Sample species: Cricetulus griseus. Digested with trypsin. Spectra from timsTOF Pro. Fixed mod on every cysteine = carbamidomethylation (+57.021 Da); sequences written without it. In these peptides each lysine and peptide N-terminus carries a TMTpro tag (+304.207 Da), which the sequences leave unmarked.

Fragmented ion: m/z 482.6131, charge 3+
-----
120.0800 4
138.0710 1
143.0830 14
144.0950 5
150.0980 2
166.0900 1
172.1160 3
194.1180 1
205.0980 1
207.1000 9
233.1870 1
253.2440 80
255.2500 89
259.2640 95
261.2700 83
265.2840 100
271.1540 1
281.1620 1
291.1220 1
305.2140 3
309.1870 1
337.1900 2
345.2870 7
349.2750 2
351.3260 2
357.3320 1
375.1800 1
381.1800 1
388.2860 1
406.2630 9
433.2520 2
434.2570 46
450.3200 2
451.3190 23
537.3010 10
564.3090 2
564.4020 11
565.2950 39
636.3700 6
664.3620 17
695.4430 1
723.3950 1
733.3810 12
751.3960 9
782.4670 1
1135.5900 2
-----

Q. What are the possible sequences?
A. EMVSMLK
Probability correct: 99%

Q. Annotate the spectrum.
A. 451.3190 [y1], 564.4020 [y2], 695.4430 [y3], 782.4670 [y4], 434.2570 [b1], 565.2950 [b2], 664.3620 [b3], 751.3960 [b4], 733.3810 [b4-H2O], 406.2630 [a1], 537.3010 [a2], 636.3700 [a3], 305.2140 [cleaved tag]

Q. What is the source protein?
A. 6-phosphogluconate dehydrogenase, decarboxylating (Pgd, A0A8C2LHM0), residues 60 to 66; number of other genes with the same peptide: 1.

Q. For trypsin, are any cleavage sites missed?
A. None present.

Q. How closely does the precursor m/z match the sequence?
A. m/z calculated: 482.6166. Resulting error: -7.2 ppm.